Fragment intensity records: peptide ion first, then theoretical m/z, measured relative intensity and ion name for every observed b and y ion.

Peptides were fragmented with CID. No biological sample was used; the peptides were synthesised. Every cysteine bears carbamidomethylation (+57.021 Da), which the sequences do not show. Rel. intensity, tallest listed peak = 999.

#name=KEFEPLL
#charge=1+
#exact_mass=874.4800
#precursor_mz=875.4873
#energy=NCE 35
mass/charge,Relative intensity,assignment
245.186,20,y2
258.145,100,b2
342.239,430,y3
405.213,60,b3
471.281,120,y4
534.256,999,b4
618.350,40,y5
631.309,90,b5
744.393,689,b6
747.392,40,y6
//

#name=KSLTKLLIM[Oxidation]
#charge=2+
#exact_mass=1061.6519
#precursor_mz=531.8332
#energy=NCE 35
mass/charge,Relative intensity,assignment
166.053,195,y1
215.637,22,b4^2+
216.134,54,b2
279.137,261,y2
329.218,43,b3
392.221,98,y3
424.270,11,y7^2+
430.266,54,b4
449.310,217,b8^2+
467.786,43,y8^2+
505.305,119,y4
558.361,109,b5
633.400,141,y5
671.445,130,b6
734.448,271,y6
784.529,282,b7
847.532,337,y7
897.613,500,b8
934.564,999,y8
//

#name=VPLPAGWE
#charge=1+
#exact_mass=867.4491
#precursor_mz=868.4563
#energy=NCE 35
mass/charge,Relative intensity,assignment
334.140,20,y2
391.161,20,y3
462.198,20,y4
478.302,50,b5
535.324,50,b6
559.251,999,y5
672.335,160,y6
721.403,280,b7
769.388,120,y7
//

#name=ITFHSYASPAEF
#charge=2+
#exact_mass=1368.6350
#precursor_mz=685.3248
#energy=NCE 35
mass/charge,Relative intensity,assignment
295.129,30,y2
463.219,350,y4
499.266,30,b4
502.745,30,b9^2+
538.264,90,b10^2+
550.251,160,y5
578.259,20,y10^2+
586.298,40,b5
602.785,999,b11^2+
621.288,40,y6
628.783,30,y11^2+
749.362,40,b6
820.399,200,b7
871.383,10,y8
907.431,519,b8
1075.521,130,b10
1155.510,10,y10
1204.563,80,b11
//

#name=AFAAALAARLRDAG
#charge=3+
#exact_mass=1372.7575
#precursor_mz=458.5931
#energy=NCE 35
mass/charge,Relative intensity,assignment
290.150,50,b3
361.187,30,b4
379.717,20,y7^2+
415.236,40,y8^2+
422.245,10,b9^2+
432.224,20,b5
471.778,70,y9^2+
507.296,270,y10^2+
542.815,220,y11^2+
545.308,10,b6
616.345,999,b7
651.867,30,y13^2+
//

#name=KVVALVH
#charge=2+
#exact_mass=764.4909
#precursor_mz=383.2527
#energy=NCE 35
mass/charge,Relative intensity,assignment
156.077,719,y1
199.642,20,b4^2+
228.171,120,b2
255.145,170,y2
256.184,10,b5^2+
269.671,60,y5^2+
305.718,809,b6^2+
319.205,30,y6^2+
327.239,90,b3
368.229,240,y3
398.276,40,b4
439.266,240,y4
511.360,100,b5
538.335,999,y5
610.429,529,b6
637.403,959,y6
//